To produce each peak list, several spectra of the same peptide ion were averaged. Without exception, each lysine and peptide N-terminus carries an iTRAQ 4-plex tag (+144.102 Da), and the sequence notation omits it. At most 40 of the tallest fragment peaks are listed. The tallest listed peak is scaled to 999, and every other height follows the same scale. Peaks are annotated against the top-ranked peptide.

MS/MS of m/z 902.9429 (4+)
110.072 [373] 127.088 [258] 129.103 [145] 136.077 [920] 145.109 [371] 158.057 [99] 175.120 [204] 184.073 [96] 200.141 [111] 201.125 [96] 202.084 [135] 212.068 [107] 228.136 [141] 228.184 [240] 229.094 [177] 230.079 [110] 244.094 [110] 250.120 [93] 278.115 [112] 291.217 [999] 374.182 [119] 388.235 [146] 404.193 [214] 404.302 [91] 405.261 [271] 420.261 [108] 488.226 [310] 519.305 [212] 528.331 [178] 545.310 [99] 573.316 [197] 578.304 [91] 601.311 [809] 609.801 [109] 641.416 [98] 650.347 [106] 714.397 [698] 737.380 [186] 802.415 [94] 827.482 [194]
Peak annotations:
291.217 → y1
405.261 → y2
519.305 → y3
650.347 → y4
737.380 → y5
802.415 → y12^2+
374.182 → b2
488.226 → b3
601.311 → b4
714.397 → b5
827.482 → b6
388.235 → y2-NH3
573.316 → a4
184.073 → int(SN-H2O)
200.141 → int(NL-CO)
201.125 → int(IS)
202.084 → int(SN)
228.136 → int(NL)
229.094 → int(NN)
230.079 → int(DN)
250.120 → int(NY-CO)
278.115 → int(NY)
136.077 → Y immonium
145.109 → cleaved tag
Candidate: NDNLIISDANYVSNNVDKDAASSYSMNNK
Confidence: fairly high
Close rivals: none close
Mods: only the fixed ones; Formula: C143[13C]9H242N41[15N]3O55S; Calculated mass: 3607.7426 Da; Bonds covered: 11 of 28; Residues whose order the peaks leave open: N1-D2, S7-D17, K18-Y24

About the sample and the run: Species of origin: Plasmodium falciparum. Precursor fragmentation: HCD.